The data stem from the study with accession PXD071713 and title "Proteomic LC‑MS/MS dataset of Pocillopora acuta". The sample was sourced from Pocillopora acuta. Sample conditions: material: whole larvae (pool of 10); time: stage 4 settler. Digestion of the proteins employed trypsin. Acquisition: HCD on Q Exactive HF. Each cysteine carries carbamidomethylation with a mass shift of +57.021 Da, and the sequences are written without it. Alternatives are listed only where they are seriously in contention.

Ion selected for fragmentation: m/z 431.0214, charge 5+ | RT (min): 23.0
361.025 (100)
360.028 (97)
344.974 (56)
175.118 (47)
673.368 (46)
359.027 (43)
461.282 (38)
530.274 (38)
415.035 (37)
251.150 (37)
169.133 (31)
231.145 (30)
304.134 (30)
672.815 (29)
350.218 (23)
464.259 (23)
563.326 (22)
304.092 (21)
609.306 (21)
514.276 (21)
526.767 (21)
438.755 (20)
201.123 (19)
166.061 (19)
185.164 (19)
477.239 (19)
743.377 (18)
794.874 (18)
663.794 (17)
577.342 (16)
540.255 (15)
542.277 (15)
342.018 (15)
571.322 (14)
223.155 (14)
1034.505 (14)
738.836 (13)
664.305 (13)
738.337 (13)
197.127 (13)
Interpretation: VIHVNLMYEHNQPDGTKR 90%
Chemical formula: C93H147N29O28S; Calculated mass: 2150.0691 Da; Error: +0.7 ppm; Explained intensity: 29%; Bonds covered: 7 of 17; Observed mass: 2150.071 Da; Order not fixed by the main ion series: V1-H3, V4-N5, Y8-E9, H10-D14, G15-K17
Identified fragments: y1 = 175.12; a2 = 185.16; y4²⁺ = 231.15; b3 = 350.22; y4 = 461.28; int(IHVN) = 464.26; y9²⁺ = 526.77; b5 = 563.33; y11-NH3²⁺ = 664.31; y11²⁺ = 672.82; y12²⁺ = 738.34; y12²⁺ 13C = 738.84; y13²⁺ = 794.87; y9-H2O = 1034.51